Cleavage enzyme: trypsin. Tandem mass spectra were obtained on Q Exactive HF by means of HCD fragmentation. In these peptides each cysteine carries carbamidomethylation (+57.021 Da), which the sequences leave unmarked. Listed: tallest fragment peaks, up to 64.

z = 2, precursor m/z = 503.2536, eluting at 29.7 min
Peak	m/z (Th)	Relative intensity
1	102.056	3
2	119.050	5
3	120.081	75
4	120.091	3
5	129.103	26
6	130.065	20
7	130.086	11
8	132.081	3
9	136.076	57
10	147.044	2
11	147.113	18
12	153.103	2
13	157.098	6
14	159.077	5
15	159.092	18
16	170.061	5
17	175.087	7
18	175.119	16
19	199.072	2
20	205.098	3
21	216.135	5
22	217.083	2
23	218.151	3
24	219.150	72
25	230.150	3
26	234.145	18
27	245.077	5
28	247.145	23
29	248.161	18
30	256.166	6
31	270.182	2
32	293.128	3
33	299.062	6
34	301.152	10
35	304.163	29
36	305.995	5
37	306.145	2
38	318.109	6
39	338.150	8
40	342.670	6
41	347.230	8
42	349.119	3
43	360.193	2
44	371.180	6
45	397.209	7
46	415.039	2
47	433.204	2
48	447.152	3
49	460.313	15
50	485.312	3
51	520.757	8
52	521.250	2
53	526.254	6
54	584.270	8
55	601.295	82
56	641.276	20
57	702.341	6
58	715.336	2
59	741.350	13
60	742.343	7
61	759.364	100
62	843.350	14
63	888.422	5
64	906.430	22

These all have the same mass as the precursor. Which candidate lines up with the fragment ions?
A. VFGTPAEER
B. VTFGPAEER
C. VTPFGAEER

Final answer: A, VFGTPAEER. Matched b and y ions by option: 9 for A, 7 for B and 5 for C.

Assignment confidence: very strong, 99%
Matched peaks:
175.119 → y1
433.204 → y3
601.295 → y5
301.152 → y5^2
759.364 → y7
906.430 → y8
247.145 → b2
304.163 → b3
702.341 → b7
584.270 → y5-NH3
342.670 → y6-H2O^2
741.350 → y7-H2O
742.343 → y7-NH3
371.180 → y7-H2O^2
888.422 → y8-H2O
219.150 → a2
159.077 → GT internal
205.098 → FG internal
306.145 → FGT internal
102.056 → imm E
120.081 → imm F